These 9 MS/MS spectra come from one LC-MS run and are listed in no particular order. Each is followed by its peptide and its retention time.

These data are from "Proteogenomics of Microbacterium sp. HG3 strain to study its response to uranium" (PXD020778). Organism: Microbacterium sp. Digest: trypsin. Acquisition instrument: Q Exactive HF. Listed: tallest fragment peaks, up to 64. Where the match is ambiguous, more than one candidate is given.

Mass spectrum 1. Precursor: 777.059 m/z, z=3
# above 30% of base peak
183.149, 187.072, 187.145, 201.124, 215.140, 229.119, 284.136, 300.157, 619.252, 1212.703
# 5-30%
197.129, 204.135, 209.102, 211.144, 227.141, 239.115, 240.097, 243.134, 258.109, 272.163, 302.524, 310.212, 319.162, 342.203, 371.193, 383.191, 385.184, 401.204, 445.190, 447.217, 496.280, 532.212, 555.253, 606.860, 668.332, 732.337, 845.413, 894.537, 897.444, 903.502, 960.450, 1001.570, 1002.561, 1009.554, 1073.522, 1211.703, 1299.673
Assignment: GELTLEQLDEKLDLLSM(+15.99)THAG (99%)
Peak annotations: [(284.136, "y3"), (385.184, "y4"), (619.252, "y6"), (732.337, "y7"), (845.413, "y8"), (960.450, "y9"), (1073.522, "y10"), (187.072, "b2"), (300.157, "b3"), (401.204, "b4"), (555.253, "y6-CH4SO"), (383.191, "b4-H2O"), (496.280, "b5-H2O"), (272.163, "a3"), (371.193, "int. LEQ")]
Probable second peptide in the scan: DLLPIVDKVIQDGK, 2+, precursor 776.95. Ions: y2 204.135, b2 229.119, y3 319.162, b3 342.203, b8 894.537, y9 1001.570, y11 1211.703
Recorded at 92.4 min

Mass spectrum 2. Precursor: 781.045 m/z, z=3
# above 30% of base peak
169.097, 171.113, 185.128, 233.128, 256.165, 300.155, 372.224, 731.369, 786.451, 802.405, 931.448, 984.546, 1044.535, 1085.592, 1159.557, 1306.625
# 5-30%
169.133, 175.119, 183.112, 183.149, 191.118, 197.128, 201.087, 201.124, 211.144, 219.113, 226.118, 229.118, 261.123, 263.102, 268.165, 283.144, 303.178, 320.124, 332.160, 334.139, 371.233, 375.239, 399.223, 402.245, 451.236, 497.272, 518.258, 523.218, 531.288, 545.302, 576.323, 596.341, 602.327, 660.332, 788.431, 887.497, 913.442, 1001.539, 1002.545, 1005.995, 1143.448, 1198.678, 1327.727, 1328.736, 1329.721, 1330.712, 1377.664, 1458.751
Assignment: APYFDGMTMELTPVKDIEGAR (99%)
Peak annotations: [(175.119, "y1"), (303.178, "y3"), (545.302, "y5"), (660.332, "y6"), (788.431, "y7"), (887.497, "y8"), (984.546, "y9"), (1085.592, "y10"), (1198.678, "y11"), (1327.727, "y12"), (1458.751, "y13"), (169.097, "b2"), (332.160, "b3"), (1143.448, "b10"), (300.155, "int. IEG"), (320.124, "int. FDG"), (523.218, "int. PYFD"), (1328.736, "y12 M+1")]
Probable second peptide in the scan: LAAFDLEAEAENLR, 2+, precursor 781.40. Ions: b2 185.128, b3 256.165, y3 402.245, b5 518.258, y4 531.288, y5 602.327, y6 731.369, y7 802.405, y8 931.448, y9 1044.535, y10 1159.557, y11 1306.625, y12 1377.664
Recorded at 85.3 min

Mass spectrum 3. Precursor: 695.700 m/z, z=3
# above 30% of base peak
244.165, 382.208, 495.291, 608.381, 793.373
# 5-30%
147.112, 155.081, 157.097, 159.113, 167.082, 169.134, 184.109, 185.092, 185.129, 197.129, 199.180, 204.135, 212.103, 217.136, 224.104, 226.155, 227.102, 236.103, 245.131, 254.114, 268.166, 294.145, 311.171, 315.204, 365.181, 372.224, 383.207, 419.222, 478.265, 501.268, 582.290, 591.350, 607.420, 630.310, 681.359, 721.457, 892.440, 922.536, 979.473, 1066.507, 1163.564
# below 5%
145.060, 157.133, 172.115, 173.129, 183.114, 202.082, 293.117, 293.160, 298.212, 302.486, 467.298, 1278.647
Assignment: NPVAIILSGGPSSVYEEGAPK (99%)
Peak annotations: [(147.112, "y1"), (244.165, "y2"), (315.204, "y3"), (372.224, "y4"), (501.268, "y5"), (630.310, "y6"), (793.373, "y7"), (892.440, "y8"), (979.473, "y9"), (1066.507, "y10"), (1163.564, "y11"), (212.103, "b2"), (311.171, "b3"), (382.208, "b4"), (495.291, "b5"), (608.381, "b6"), (721.457, "b7"), (922.536, "b10"), (226.155, "y2-H2O"), (293.160, "b3-H2O"), (294.145, "b3-NH3"), (365.181, "b4-NH3"), (478.265, "b5-NH3"), (591.350, "b6-NH3"), (184.109, "a2"), (467.298, "a5"), (145.060, "int. SG"), (155.081, "int. GP"), (157.097, "int. PS-CO"), (157.133, "int. AI-CO"), (167.082, "int. PS-H2O"), (169.134, "int. PV-CO"), (185.092, "int. PS"), (185.129, "int. AI"), (197.129, "int. PV"), (202.082, "int. SGG"), (268.166, "int. PVA"), (298.212, "int. AII"), (607.420, "int. PVAIIL")]
Recorded at 84.2 min

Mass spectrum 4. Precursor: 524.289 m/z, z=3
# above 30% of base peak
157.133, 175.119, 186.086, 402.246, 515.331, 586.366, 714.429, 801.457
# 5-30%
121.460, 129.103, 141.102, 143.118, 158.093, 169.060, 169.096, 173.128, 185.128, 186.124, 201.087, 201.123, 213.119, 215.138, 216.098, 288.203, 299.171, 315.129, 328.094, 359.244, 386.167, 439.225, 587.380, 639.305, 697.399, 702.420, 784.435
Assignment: LANAEASLSQALNLR (99%)
Peak annotations: [(175.119, "y1"), (288.203, "y2"), (402.246, "y3"), (515.331, "y4"), (586.366, "y5"), (714.429, "y6"), (801.457, "y7"), (185.128, "b2"), (299.171, "b3"), (158.093, "y1-NH3"), (697.399, "y6-NH3"), (784.435, "y7-NH3"), (639.305, "b7-H2O"), (157.133, "a2"), (173.128, "int. SL-CO"), (186.086, "int. AN"), (201.087, "int. AE"), (201.123, "int. SL"), (216.098, "int. SQ"), (315.129, "int. NAE"), (386.167, "int. ANAE")]
Recorded at 74.9 min

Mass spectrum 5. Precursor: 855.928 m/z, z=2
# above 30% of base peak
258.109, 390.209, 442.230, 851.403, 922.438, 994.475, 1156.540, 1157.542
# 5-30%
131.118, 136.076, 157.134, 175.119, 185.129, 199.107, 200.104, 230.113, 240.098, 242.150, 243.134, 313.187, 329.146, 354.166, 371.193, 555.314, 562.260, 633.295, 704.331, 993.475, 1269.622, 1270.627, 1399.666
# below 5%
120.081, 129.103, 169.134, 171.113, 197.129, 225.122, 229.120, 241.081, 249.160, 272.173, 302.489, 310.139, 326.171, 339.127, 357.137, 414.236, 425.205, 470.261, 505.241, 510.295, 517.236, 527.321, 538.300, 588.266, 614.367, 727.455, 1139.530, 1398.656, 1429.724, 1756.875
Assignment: LAQEIYAAFAAGDGASR (99%)
Peak annotations: [(175.119, "y1"), (390.209, "y4"), (505.241, "y5"), (562.260, "y6"), (633.295, "y7"), (704.331, "y8"), (851.403, "y9"), (922.438, "y10"), (993.475, "y11"), (1156.540, "y12"), (1269.622, "y13"), (1398.656, "y14"), (185.129, "b2"), (313.187, "b3"), (442.230, "b4"), (555.314, "b5"), (425.205, "b4-NH3"), (157.134, "a2"), (414.236, "a4"), (527.321, "a5"), (200.104, "int. AQ"), (225.122, "int. EI-H2O"), (230.113, "int. QE-CO"), (240.098, "int. QE-H2O"), (243.134, "int. EI"), (258.109, "int. QE"), (329.146, "int. AQE"), (120.081, "imm. F"), (136.076, "imm. Y")]
Probable second peptide in the scan: IQEVLDLPTESQDDEKIAASLPR, 3+, precursor 856.44. Ions: b2 242.150, y2 272.173, b3 371.193, b4 470.261, y13 1429.724, y16 1756.875
Recorded at 76.3 min

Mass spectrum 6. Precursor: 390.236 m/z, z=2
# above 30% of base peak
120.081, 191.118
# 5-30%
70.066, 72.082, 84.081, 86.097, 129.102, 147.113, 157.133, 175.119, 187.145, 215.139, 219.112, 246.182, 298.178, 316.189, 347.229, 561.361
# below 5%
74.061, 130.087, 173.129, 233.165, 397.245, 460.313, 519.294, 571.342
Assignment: AFTLTVK (99%)
Peak annotations: [(147.113, "y1"), (246.182, "y2"), (347.229, "y3"), (460.313, "y4"), (561.361, "y5"), (219.112, "b2"), (129.102, "y1-H2O"), (130.087, "y1-NH3"), (191.118, "a2"), (187.145, "int. TL-CO"), (215.139, "int. TL"), (298.178, "int. TLT-H2O"), (316.189, "int. TLT"), (72.082, "imm. V"), (74.061, "imm. T"), (84.081, "imm. K-NH3"), (86.097, "imm. L/I"), (120.081, "imm. F")]
Recorded at 41.5 min

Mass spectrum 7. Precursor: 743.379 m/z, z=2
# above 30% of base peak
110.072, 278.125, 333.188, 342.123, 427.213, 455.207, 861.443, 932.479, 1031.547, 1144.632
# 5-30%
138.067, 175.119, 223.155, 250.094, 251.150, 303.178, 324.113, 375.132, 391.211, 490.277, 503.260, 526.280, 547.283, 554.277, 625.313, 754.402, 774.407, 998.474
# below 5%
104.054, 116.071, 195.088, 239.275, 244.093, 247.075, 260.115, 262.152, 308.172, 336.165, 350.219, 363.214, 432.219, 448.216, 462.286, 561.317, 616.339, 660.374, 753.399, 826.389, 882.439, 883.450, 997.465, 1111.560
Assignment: M(+15.99)GHLVASNIVDASR (99%)
Peak annotations: [(175.119, "y1"), (262.152, "y2"), (333.188, "y3"), (448.216, "y4"), (547.283, "y5"), (660.374, "y6"), (774.407, "y7"), (861.443, "y8"), (932.479, "y9"), (1031.547, "y10"), (1144.632, "y11"), (342.123, "b3"), (455.207, "b4"), (554.277, "b5"), (625.313, "b6"), (826.389, "b8"), (278.125, "b3-CH4SO"), (324.113, "b3-H2O"), (391.211, "b4-CH4SO"), (490.277, "b5-CH4SO"), (561.317, "b6-CH4SO"), (427.213, "a4"), (526.280, "a5"), (195.088, "int. GH"), (223.155, "int. HL-CO"), (251.150, "int. HL"), (308.172, "int. GHL"), (350.219, "int. HLV"), (104.054, "imm. M"), (110.072, "imm. H")]
Recorded at 27.7 min

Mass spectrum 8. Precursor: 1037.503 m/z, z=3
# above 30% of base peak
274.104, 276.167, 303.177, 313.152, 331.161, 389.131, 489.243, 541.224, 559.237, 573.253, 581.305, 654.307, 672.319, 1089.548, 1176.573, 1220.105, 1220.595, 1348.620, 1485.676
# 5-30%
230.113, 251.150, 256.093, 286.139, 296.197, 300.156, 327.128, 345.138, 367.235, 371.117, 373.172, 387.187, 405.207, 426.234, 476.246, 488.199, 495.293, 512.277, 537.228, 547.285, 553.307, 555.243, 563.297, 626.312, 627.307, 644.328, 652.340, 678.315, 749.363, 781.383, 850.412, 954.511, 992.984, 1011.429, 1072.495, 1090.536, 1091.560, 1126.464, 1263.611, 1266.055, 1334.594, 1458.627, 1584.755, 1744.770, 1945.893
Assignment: AIDGTDVPVVAQSIC(+57.02)VHGDSPGSVAMAAETR (99%)
Peak annotations: [(276.167, "y2"), (405.207, "y3"), (476.246, "y4"), (547.285, "y5"), (678.315, "y6"), (749.363, "y7"), (1089.548, "y11"), (1176.573, "y12"), (1348.620, "y14"), (1485.676, "y15"), (1584.755, "y16"), (1744.770, "y17"), (1072.495, "y21²⁺"), (1220.105, "y24²⁺"), (300.156, "b3"), (573.253, "b6"), (672.319, "b7"), (230.113, "y4-NH3²⁺"), (555.243, "b6-H2O"), (654.307, "b7-H2O"), (644.328, "a7"), (256.093, "int. DGT-H2O"), (274.104, "int. DGT"), (286.139, "int. IDG"), (296.197, "int. VPV"), (367.235, "int. PVVA"), (373.172, "int. GTDV"), (387.187, "int. IDGT"), (389.131, "int. DGTD"), (495.293, "int. PVVAQ")]
Probable second peptide in the scan: SAATLHAEDDDFGQPGTLYRDVFDGEQR, 3+, precursor 1037.47. Ions: y2 303.177, b4 331.161, y4 489.243, b6 581.305, b7 652.340, b8 781.383, y7 850.412, b11 1126.464
Recorded at 73.6 min

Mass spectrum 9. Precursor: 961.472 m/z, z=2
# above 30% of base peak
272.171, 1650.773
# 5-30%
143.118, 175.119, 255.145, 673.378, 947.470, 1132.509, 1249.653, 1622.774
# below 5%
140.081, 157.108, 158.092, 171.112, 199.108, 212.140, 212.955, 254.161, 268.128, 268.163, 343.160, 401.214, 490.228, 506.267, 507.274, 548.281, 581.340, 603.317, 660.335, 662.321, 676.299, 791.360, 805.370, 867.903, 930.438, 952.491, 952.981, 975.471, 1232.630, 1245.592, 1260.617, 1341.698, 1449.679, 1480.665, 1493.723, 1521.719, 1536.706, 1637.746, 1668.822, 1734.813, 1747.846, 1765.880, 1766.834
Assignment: GIPTSGFLSDRENFEPR (99%)
Peak annotations: [(175.119, "y1"), (272.171, "y2"), (401.214, "y3"), (548.281, "y4"), (662.321, "y5"), (791.360, "y6"), (947.470, "y7"), (171.112, "b2"), (268.163, "b3"), (660.335, "b7"), (975.471, "b10"), (1260.617, "b12"), (1521.719, "b14"), (1650.773, "b15"), (1747.846, "b16"), (157.108, "y1-H2O"), (158.092, "y1-NH3"), (254.161, "y2-H2O"), (255.145, "y2-NH3"), (930.438, "y7-NH3"), (1132.509, "y9-NH3"), (1245.592, "y10-NH3"), (1449.679, "y12-NH3"), (1536.706, "y13-NH3"), (1637.746, "y14-NH3"), (1734.813, "y15-NH3"), (867.903, "y15-NH3²⁺"), (143.118, "a2"), (1232.630, "a12"), (1622.774, "a15"), (199.108, "int. PT"), (343.160, "int. PTSG"), (490.228, "int. PTSGF"), (603.317, "int. PTSGFL")]
Recorded at 60.1 min